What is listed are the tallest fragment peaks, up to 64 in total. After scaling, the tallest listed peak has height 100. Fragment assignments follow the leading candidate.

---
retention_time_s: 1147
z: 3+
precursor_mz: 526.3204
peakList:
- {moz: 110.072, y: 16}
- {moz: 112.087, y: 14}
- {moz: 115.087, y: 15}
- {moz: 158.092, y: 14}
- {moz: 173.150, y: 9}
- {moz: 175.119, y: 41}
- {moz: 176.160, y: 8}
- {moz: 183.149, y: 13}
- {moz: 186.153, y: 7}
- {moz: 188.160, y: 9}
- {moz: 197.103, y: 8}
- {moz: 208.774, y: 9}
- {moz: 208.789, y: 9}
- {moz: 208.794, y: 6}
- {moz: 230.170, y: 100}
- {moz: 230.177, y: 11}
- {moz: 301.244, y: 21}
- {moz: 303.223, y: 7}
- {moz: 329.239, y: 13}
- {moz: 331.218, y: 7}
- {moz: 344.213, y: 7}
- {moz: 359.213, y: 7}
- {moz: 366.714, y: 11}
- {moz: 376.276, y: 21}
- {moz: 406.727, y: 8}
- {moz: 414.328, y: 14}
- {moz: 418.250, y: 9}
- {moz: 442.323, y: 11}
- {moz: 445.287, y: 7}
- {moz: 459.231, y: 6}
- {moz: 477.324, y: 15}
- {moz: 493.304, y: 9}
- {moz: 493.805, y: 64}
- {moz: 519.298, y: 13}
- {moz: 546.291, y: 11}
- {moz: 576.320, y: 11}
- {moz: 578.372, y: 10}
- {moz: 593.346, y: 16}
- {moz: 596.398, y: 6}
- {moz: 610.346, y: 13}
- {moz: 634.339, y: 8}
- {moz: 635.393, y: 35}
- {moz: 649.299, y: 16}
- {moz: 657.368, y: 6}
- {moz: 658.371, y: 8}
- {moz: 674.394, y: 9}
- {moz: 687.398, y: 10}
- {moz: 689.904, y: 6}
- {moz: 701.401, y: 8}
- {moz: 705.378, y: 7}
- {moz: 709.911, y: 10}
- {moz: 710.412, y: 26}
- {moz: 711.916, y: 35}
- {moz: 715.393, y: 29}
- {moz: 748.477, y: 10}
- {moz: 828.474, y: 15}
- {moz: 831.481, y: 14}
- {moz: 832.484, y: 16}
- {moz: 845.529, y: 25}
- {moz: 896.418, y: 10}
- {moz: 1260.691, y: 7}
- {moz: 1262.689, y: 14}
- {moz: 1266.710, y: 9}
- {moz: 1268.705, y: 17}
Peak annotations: immonium R-NH3 at 112.087, cleaved tag at 230.170, a1+ at 303.223, b1+ at 331.218, b5++ at 366.714, y1+ at 376.276, b6-NH3++ at 406.727, b2+ at 418.250, y2+ at 477.324, b3+ at 519.298, b4+ at 576.320, y3+ at 578.372, y4+ at 635.393, b5-NH3+ at 715.393, y5+ at 748.477, y6+ at 845.529
ID: [TMT6plex]-TSTGRPLGTTK[TMT6plex]
Match confidence: 0.99
Chemical formula: C62[13C]8H123N17[15N]2O21
Precursor error: +2.8 ppm
Share of listed intensity explained: 34%
Backbone bonds with an ion: 10 of 10
Organism: Homo sapiens

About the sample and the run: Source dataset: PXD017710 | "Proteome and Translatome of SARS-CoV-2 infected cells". The sample derives from Homo sapiens. Recorded for this sample: run type: fraction series; material: cells; fraction: 7. The digestion used trypsin. Which instrument and fragmentation? Q Exactive HF and HCD.